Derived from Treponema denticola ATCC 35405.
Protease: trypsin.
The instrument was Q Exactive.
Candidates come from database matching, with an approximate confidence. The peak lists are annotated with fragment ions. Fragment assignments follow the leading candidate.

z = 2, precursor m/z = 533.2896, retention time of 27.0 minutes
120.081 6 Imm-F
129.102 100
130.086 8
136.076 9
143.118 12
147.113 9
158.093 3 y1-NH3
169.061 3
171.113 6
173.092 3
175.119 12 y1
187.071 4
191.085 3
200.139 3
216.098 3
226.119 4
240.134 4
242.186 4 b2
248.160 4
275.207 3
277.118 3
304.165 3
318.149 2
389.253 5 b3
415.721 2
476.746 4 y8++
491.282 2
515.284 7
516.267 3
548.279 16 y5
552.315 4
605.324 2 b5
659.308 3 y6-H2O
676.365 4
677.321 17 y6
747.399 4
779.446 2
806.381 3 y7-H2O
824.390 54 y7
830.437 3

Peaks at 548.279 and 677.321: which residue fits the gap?
Gap 129.042: glutamate (E), residue mass 129.043.

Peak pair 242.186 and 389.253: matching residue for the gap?
The step is 147.067; phenylalanine (F) has residue mass 147.068 and matches it.

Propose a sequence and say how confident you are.
LKFESQASR
Chance of being right: 99%
Other possibilities: -